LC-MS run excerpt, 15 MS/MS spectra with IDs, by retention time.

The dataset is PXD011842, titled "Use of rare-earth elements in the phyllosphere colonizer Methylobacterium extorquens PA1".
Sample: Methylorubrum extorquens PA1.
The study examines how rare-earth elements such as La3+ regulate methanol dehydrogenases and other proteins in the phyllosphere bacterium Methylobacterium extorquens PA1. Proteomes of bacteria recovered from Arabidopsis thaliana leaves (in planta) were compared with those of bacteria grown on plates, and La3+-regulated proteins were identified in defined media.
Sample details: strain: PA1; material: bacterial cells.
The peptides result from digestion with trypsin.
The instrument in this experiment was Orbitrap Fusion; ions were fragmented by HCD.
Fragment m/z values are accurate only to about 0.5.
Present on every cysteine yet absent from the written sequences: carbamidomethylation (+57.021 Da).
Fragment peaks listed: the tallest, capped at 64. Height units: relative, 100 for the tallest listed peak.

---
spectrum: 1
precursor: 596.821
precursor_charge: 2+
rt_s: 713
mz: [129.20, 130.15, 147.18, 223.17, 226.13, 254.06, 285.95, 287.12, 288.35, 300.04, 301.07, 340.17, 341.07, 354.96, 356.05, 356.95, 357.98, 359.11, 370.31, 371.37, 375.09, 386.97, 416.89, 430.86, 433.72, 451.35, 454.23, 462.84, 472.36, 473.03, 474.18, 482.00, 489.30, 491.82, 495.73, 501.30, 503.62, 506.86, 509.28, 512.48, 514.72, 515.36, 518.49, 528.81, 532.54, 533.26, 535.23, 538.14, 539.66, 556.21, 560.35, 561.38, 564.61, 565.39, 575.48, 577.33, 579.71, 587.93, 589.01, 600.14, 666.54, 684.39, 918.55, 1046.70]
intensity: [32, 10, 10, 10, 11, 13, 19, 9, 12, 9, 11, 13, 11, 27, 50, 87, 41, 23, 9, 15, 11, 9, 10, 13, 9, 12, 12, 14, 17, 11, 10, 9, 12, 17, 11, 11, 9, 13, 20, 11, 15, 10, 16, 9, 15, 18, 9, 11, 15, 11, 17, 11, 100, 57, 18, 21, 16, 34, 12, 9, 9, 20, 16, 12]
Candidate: RPDTVDFSKK
Confidence in the match: highly likely, 90%
Runners-up: none found
Formula: C52H85N15O17 | Calculated monoisotopic mass: 1191.6248 Da
Fragment assignments:
m/z 147.18: y1
m/z 509.28: y4
m/z 254.06: b2
m/z 684.39: b6
m/z 918.55: b8
m/z 1046.70: b9
m/z 129.20: a1
m/z 226.13: a2
m/z 587.93: precursor-H2O^2

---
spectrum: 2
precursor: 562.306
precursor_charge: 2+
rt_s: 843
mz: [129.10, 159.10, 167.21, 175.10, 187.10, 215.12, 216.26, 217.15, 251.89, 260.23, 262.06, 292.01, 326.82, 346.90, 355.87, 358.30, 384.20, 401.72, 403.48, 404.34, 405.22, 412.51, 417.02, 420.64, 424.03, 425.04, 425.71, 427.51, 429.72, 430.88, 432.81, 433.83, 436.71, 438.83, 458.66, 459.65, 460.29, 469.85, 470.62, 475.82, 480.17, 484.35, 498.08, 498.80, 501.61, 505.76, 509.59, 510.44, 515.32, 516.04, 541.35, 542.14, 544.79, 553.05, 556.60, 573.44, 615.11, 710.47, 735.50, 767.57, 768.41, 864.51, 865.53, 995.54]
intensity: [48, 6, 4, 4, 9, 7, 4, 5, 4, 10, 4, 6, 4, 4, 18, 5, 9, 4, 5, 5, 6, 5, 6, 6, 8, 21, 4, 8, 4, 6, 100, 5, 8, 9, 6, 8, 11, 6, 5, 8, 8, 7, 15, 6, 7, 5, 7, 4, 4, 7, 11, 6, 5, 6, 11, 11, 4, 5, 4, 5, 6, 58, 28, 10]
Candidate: KMPGHLGVER
Confidence in the match: almost certain, 99%
Runners-up: none found
Formula: C48H82N16O13S | Calculated monoisotopic mass: 1122.5968 Da
Fragment assignments:
m/z 175.10: y1
m/z 460.29: y4
m/z 573.44: y5
m/z 710.47: y6
m/z 355.87: y6^2
m/z 767.57: y7
m/z 384.20: y7^2
m/z 864.51: y8
m/z 432.81: y8^2
m/z 995.54: y9
m/z 260.23: b2
m/z 865.53: y8 13C

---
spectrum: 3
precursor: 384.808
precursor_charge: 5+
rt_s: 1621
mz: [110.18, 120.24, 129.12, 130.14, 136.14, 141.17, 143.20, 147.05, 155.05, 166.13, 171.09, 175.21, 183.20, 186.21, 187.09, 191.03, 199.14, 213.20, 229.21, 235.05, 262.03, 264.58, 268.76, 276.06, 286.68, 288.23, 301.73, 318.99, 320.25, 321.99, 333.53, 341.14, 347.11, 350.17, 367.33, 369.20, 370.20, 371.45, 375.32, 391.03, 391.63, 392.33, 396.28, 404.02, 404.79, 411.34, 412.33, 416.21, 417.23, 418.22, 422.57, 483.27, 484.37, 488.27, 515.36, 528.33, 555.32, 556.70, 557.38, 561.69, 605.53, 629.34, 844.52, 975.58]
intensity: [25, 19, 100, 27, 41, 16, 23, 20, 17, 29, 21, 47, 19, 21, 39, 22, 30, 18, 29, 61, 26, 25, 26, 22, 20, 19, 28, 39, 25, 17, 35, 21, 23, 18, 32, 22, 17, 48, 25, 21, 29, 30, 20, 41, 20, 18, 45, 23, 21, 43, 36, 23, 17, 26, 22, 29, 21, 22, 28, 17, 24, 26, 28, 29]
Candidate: TGKVVLLPHMGSATHESR
Confidence in the match: almost certain, 99%
Runners-up: none found
Formula: C82H138N26O25S | Calculated monoisotopic mass: 1919.0047 Da
Fragment assignments:
m/z 175.21: y1
m/z 528.33: y4
m/z 629.34: y5
m/z 844.52: y8
m/z 975.58: y9
m/z 488.27: y9^2
m/z 605.53: y11^2
m/z 404.02: y11^3
m/z 141.17: b2-H2O
m/z 110.18: immonium H

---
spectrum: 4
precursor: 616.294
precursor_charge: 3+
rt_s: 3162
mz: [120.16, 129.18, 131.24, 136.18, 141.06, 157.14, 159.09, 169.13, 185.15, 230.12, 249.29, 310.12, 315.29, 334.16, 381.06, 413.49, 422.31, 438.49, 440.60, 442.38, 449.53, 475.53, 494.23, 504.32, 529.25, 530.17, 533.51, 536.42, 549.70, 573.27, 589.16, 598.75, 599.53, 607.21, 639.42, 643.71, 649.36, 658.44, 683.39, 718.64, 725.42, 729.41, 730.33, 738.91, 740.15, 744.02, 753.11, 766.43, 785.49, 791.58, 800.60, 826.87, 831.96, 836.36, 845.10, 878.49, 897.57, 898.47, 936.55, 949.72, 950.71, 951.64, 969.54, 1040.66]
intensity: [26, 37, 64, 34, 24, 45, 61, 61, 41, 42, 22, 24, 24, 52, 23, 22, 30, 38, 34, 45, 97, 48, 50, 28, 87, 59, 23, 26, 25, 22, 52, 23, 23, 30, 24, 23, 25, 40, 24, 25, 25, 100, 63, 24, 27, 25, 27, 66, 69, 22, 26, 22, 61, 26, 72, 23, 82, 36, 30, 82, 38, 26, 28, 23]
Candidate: SATECYKAGIFDDTLR
Confidence in the match: almost certain, 99%
Runners-up: none found
Formula: C79H123N21O28S | Calculated monoisotopic mass: 1845.8567 Da
Fragment assignments:
m/z 310.12: y5^2
m/z 766.43: y6
m/z 936.55: y8
m/z 845.10: y14^2
m/z 159.09: b2
m/z 157.14: y1-H2O
m/z 141.06: b2-H2O
m/z 504.32: y4 or y9^2
m/z 120.16: immonium F
m/z 136.18: immonium Y

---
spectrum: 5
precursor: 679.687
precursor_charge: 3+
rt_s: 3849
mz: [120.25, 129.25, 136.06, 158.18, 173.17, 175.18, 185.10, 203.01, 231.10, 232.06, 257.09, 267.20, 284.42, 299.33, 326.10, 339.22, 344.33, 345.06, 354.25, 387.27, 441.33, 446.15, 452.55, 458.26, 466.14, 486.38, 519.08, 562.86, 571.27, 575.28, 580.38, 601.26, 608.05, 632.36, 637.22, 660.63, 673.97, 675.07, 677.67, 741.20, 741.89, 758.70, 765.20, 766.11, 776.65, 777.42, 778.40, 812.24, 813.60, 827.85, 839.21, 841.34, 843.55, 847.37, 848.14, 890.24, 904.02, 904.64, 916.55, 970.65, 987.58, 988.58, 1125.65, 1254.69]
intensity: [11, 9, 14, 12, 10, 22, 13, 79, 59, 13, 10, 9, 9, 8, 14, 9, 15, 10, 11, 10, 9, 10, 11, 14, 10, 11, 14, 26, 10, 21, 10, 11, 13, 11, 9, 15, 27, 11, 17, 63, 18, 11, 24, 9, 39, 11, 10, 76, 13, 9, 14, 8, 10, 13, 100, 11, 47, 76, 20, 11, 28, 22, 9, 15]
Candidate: MVLAAAGAVEHAEIVEAAER
Confidence in the match: almost certain, 99%
Runners-up: none found
Formula: C87H145N25O29S | Calculated monoisotopic mass: 2036.0361 Da
Fragment assignments:
m/z 175.18: y1
m/z 446.15: y4
m/z 575.28: y5
m/z 916.55: y8
m/z 987.58: y9
m/z 562.86: y10^2
m/z 741.20: y14^2
m/z 776.65: y15^2
m/z 812.24: y16^2
m/z 847.37: y17^2
m/z 904.02: y18^2
m/z 231.10: b2
m/z 344.33: b3
m/z 486.38: b5
m/z 158.18: y1-NH3
m/z 203.01: a2
m/z 387.27: a4
m/z 988.58: y9 13C

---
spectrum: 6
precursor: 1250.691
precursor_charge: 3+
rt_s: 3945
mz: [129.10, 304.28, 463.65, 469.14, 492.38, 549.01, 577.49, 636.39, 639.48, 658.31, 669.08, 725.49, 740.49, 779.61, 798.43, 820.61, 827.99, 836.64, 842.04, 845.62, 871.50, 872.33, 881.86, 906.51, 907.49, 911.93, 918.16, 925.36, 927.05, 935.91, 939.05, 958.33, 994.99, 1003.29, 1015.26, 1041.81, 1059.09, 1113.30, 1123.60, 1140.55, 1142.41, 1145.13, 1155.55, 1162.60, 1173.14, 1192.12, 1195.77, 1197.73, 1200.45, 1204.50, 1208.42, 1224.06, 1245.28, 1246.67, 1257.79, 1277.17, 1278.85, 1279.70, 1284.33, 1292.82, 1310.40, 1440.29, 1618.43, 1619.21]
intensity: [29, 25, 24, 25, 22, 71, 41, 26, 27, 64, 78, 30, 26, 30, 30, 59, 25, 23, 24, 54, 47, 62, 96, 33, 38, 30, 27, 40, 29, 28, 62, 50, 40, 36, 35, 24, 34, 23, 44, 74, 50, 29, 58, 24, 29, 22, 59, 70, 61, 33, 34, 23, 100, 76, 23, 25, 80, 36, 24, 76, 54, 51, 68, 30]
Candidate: AASGTKPNALQQPLKPSPELAAIVGDNPLPRGEVVSK
Confidence in the match: highly likely, 90%
Runners-up: none found
Formula: C165H277N47O52 | Calculated monoisotopic mass: 3749.0476 Da
Fragment assignments:
m/z 871.50: y8
m/z 1195.77: y11
m/z 918.16: y18^2
m/z 1123.60: y22^2
m/z 1155.55: y33^3
m/z 798.43: b9
m/z 845.62: b17^2
m/z 958.33: b19^2
m/z 639.48: b19^3
m/z 1015.26: b20^2
m/z 1142.41: b23^2
m/z 1192.12: b24^2
m/z 1440.29: b29^2
m/z 1173.14: b35^3
m/z 129.10: y1-H2O
m/z 1246.67: b13-H2O
m/z 836.64: b17-H2O^2
m/z 1041.81: b21-H2O^2

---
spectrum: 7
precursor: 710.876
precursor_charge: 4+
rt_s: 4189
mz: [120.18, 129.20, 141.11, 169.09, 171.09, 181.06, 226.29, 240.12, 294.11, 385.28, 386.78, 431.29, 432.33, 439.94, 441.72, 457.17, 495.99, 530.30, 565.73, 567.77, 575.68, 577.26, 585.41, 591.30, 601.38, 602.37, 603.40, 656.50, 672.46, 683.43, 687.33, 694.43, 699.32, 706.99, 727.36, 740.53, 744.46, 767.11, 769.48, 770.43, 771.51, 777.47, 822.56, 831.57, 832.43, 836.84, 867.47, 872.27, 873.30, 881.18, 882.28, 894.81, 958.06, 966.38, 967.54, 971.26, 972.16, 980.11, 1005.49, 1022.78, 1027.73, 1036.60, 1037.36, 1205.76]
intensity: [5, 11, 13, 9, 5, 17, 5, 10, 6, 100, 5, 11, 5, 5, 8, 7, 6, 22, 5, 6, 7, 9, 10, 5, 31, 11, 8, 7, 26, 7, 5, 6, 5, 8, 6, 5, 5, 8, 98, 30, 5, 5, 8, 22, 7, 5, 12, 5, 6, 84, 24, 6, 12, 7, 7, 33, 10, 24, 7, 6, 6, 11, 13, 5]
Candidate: PKTTLDDLALHPDDEVPTLPAAVQQR
Confidence in the match: almost certain, 99%
Runners-up: none found
Formula: C124H202N34O42 | Calculated monoisotopic mass: 2839.4716 Da
Fragment assignments:
m/z 431.29: y3
m/z 530.30: y4
m/z 601.38: y5
m/z 672.46: y6
m/z 769.48: y7
m/z 385.28: y7^2
m/z 441.72: y8^2
m/z 226.29: b2
m/z 656.50: b6
m/z 767.11: b14^2
m/z 831.57: b15^2
m/z 881.18: b16^2
m/z 980.11: b18^2
m/z 1036.60: b19^2
m/z 867.47: b8-NH3
m/z 822.56: b15-H2O^2
m/z 971.26: b18-H2O^2
m/z 602.37: y5 13C
m/z 770.43: y7 13C

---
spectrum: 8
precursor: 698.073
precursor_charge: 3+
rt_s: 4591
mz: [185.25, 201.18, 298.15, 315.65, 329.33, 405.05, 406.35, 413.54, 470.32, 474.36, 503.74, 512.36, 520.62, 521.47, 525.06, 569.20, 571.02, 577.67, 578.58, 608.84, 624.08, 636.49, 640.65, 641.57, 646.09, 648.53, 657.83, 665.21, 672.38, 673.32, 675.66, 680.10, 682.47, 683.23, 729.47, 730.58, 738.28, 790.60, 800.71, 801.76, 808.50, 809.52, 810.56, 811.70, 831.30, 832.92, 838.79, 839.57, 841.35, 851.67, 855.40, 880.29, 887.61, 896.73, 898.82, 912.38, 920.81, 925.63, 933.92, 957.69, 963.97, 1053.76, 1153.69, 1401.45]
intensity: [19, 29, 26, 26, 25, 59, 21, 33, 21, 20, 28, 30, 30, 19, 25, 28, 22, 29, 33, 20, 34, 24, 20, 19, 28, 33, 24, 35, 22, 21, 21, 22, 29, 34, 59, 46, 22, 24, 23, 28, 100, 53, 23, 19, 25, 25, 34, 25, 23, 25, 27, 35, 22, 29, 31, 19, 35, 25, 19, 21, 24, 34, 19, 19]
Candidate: RSLTLTGPLTDEPAPVALLK
Confidence in the match: highly likely, 90%
Runners-up: none found
Formula: C94H162N24O29 | Calculated monoisotopic mass: 2091.1940 Da
Fragment assignments:
m/z 640.65: y6
m/z 808.50: y8
m/z 405.05: y8^2
m/z 1153.69: y11
m/z 577.67: y11^2
m/z 672.38: b6
m/z 729.47: b7
m/z 413.54: b8^2
m/z 470.32: b9^2
m/z 520.62: b10^2
m/z 578.58: b11^2
m/z 790.60: y8-H2O
m/z 851.67: b17-H2O^2
m/z 329.33: a3
m/z 682.47: y13^2 or b13-H2O^2
m/z 809.52: y8 13C

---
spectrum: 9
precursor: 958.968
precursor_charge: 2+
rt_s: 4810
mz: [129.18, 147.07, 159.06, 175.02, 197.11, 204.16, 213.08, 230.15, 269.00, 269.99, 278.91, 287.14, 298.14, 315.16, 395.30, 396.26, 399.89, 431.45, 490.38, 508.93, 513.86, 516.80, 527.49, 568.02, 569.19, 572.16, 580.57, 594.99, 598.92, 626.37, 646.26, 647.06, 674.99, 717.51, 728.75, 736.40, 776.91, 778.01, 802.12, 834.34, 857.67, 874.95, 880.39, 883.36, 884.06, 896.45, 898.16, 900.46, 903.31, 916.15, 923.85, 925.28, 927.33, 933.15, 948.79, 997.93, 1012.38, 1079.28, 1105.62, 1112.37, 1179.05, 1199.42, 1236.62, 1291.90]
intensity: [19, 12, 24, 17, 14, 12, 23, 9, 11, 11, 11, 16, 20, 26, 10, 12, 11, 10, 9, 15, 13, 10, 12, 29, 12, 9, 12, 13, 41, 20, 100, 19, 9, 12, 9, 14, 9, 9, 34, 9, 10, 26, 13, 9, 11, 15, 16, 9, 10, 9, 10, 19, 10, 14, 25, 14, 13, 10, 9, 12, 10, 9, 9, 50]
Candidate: WQPDVPPGDAFLGQYAR
Confidence in the match: highly likely, 90%
Runners-up: none found
Formula: C89H125N23O25 | Calculated monoisotopic mass: 1915.9217 Da
Fragment assignments:
m/z 175.02: y1
m/z 1291.90: y12
m/z 646.26: y12^2
m/z 802.12: y15^2
m/z 315.16: b2
m/z 626.37: b5
m/z 298.14: b2-NH3
m/z 395.30: b3-NH3
m/z 287.14: a2

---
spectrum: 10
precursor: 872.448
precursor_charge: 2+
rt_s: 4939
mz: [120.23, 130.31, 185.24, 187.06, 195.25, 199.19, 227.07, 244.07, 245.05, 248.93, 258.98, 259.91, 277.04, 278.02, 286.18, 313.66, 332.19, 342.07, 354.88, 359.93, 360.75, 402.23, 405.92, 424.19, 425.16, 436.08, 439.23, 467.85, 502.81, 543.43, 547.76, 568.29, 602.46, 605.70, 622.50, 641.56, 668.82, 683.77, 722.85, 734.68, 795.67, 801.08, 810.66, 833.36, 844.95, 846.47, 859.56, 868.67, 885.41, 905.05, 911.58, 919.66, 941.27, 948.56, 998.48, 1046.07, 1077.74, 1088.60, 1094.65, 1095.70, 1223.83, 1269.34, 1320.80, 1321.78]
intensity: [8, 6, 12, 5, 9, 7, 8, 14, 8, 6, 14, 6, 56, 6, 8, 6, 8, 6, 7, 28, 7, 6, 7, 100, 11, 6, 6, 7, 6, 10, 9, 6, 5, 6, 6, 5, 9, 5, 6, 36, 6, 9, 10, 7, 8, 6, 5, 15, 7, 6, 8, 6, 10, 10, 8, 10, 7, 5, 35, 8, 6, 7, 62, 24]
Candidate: M(+15.99)EFPEPVIEIAVEPK
Confidence in the match: almost certain, 99%
Runners-up: none found
Formula: C80H126N16O25S | Calculated monoisotopic mass: 1742.8801 Da
Fragment assignments:
m/z 244.07: y2
m/z 543.43: y5
m/z 1094.65: y10
m/z 547.76: y10^2
m/z 1223.83: y11
m/z 1320.80: y12
m/z 734.68: y13^2
m/z 277.04: b2
m/z 424.19: b3
m/z 846.47: b7
m/z 1088.60: b9
m/z 227.07: y2-NH3
m/z 1077.74: y10-NH3
m/z 258.98: b2-H2O
m/z 941.27: b8-H2O
m/z 120.23: immonium F
m/z 425.16: b3 13C
m/z 1095.70: y10 13C
m/z 1321.78: y12 13C

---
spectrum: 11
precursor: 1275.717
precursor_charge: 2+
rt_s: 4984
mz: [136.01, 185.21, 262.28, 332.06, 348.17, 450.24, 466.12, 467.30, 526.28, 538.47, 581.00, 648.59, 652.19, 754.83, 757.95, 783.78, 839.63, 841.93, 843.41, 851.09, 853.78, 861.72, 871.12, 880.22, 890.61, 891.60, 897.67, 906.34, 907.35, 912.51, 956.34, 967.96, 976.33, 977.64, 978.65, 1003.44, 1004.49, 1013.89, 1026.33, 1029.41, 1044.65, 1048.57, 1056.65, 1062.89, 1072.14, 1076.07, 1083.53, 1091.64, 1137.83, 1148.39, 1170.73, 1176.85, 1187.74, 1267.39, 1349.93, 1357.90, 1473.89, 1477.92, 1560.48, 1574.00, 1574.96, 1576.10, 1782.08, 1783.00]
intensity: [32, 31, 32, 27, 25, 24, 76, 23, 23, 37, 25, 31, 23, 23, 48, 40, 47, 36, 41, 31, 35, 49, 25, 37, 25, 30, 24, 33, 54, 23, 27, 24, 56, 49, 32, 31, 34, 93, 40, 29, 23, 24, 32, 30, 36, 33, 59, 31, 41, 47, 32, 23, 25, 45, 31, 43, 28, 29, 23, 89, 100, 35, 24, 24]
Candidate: LTIVVGSVHAPSSINAILTGASVSTR
Confidence in the match: highly likely, 90%
Runners-up: none found
Formula: C111H192N32O36 | Calculated monoisotopic mass: 2549.4177 Da
Fragment assignments:
m/z 891.60: y9
m/z 1004.49: y10
m/z 652.19: y13^2
m/z 1574.00: y16
m/z 1782.08: y18
m/z 1062.89: y22^2
m/z 526.28: b5
m/z 906.34: b9
m/z 977.64: b10
m/z 1056.65: b11-H2O
m/z 978.65: b10 13C
m/z 1574.96: y16 13C
m/z 1783.00: y18 13C

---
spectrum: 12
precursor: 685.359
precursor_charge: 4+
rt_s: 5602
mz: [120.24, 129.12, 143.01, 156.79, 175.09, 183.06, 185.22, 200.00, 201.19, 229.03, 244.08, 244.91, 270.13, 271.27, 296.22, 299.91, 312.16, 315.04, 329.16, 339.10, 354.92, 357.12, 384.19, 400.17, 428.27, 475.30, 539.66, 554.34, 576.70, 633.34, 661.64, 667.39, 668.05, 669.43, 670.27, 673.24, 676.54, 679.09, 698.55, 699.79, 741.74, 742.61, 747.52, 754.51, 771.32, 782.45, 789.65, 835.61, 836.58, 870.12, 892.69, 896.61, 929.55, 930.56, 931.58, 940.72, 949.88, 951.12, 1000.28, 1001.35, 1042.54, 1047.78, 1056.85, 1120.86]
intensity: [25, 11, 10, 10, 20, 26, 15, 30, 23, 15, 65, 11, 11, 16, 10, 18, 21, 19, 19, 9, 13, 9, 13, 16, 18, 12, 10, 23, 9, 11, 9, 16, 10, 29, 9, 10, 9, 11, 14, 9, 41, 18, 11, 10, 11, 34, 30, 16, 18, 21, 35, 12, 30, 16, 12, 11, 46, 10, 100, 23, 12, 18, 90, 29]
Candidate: AGDLAAQLTNLEERDVLFIDEIHR
Confidence in the match: almost certain, 99%
Runners-up: none found
Formula: C119H192N34O40 | Calculated monoisotopic mass: 2737.4035 Da
Fragment assignments:
m/z 175.09: y1
m/z 312.16: y2
m/z 156.79: y2^2
m/z 554.34: y4
m/z 669.43: y5
m/z 782.45: y6
m/z 929.55: y7
m/z 1042.54: y8
m/z 892.69: y14^2
m/z 949.88: y15^2
m/z 1000.28: y16^2
m/z 667.39: y16^3
m/z 1056.85: y17^2
m/z 1120.86: y18^2
m/z 129.12: b2
m/z 244.08: b3
m/z 357.12: b4
m/z 428.27: b5
m/z 896.61: b17-H2O^2
m/z 741.74: b14^2 or y18-H2O^3
m/z 771.32: y12^2 or y19^3
m/z 120.24: immonium F
m/z 670.27: y5 13C
m/z 930.56: y7 13C

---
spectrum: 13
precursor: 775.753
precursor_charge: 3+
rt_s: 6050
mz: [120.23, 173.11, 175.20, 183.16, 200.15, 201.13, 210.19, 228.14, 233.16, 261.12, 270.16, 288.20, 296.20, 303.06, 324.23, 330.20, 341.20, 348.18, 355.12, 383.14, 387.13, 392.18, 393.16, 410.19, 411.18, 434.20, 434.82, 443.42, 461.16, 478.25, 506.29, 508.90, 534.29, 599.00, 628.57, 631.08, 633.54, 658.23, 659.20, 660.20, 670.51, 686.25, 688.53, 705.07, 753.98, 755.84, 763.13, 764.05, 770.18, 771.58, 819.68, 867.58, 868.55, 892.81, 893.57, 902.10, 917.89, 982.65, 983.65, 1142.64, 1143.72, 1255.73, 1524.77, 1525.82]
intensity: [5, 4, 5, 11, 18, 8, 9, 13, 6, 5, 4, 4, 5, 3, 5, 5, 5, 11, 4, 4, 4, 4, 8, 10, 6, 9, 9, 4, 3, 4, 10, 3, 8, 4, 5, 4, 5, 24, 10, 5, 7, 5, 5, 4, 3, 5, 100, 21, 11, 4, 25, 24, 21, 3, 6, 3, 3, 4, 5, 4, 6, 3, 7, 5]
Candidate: QVISIFLPGDLCDPHVFVLR
Confidence in the match: almost certain, 99%
Runners-up: none found
Formula: C108H169N27O28S | Calculated monoisotopic mass: 2324.2351 Da
Fragment assignments:
m/z 175.20: y1
m/z 288.20: y2
m/z 387.13: y3
m/z 534.29: y4
m/z 867.58: y7
m/z 434.20: y7^2
m/z 982.65: y8
m/z 1142.64: y9
m/z 1255.73: y10
m/z 628.57: y10^2
m/z 1524.77: y13
m/z 763.13: y13^2
m/z 819.68: y14^2
m/z 228.14: b2
m/z 341.20: b3
m/z 688.53: b6
m/z 270.16: y2-H2O
m/z 210.19: b2-H2O
m/z 324.23: b3-NH3
m/z 410.19: b4-H2O
m/z 670.51: b6-H2O
m/z 200.15: a2
m/z 120.23: immonium F
m/z 1525.82: y13 13C

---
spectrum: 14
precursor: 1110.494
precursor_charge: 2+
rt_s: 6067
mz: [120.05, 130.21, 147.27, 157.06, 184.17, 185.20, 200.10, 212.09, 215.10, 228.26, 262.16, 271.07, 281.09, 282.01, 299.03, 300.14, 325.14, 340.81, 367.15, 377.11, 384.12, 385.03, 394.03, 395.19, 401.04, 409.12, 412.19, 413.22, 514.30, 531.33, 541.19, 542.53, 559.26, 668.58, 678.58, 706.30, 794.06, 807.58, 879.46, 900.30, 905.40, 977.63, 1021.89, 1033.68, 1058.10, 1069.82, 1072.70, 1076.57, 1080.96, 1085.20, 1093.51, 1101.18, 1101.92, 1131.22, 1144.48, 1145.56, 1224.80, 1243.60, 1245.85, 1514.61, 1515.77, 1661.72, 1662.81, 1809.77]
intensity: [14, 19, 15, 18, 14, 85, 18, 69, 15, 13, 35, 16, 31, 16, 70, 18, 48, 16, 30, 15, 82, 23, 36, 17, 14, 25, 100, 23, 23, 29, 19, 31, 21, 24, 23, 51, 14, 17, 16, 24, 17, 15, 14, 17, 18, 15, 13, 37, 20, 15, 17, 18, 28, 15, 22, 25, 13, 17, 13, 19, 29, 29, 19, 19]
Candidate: SPNIFFGDVVNEDDDFFDK
Confidence in the match: almost certain, 99%
Runners-up: none found
Formula: C101H138N22O35 | Calculated monoisotopic mass: 2218.9695 Da
Fragment assignments:
m/z 147.27: y1
m/z 262.16: y2
m/z 409.12: y3
m/z 1144.48: y9
m/z 1243.60: y10
m/z 1514.61: y13
m/z 1661.72: y14
m/z 185.20: b2
m/z 299.03: b3
m/z 412.19: b4
m/z 559.26: b5
m/z 706.30: b6
m/z 1076.57: b10
m/z 1058.10: y18-H2O^2
m/z 281.09: b3-H2O
m/z 541.19: b5-H2O
m/z 157.06: a2
m/z 271.07: a3
m/z 384.12: a4
m/z 531.33: a5
m/z 120.05: immonium F
m/z 413.22: b4 13C
m/z 1662.81: y14 13C

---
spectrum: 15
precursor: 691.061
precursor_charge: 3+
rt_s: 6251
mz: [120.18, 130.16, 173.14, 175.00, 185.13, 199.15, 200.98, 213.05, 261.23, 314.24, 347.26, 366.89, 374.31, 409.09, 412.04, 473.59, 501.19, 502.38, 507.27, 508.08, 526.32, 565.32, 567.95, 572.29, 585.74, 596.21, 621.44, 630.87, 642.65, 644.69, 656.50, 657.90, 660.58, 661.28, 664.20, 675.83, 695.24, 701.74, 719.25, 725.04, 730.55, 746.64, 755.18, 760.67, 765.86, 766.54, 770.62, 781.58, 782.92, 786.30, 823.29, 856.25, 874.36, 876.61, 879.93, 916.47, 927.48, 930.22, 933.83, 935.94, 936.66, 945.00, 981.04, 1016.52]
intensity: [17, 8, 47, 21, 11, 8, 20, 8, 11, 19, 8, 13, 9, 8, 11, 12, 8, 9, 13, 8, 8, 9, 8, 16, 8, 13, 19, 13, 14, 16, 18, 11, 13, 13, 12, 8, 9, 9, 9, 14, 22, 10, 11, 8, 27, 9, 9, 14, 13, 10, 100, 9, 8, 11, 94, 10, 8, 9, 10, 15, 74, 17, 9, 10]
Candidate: SILLDAFALALGGRGDGGLVR
Confidence in the match: highly likely, 90%
Runners-up: none found
Formula: C92H155N27O27 | Calculated monoisotopic mass: 2070.1586 Da
Fragment assignments:
m/z 175.00: y1
m/z 501.19: y5
m/z 656.50: y14^2
m/z 765.86: y16^2
m/z 823.29: y17^2
m/z 879.93: y18^2
m/z 935.94: y19^2
m/z 200.98: b2
m/z 314.24: b3
m/z 760.67: b7
m/z 786.30: b16^2
m/z 173.14: a2
m/z 120.18: immonium F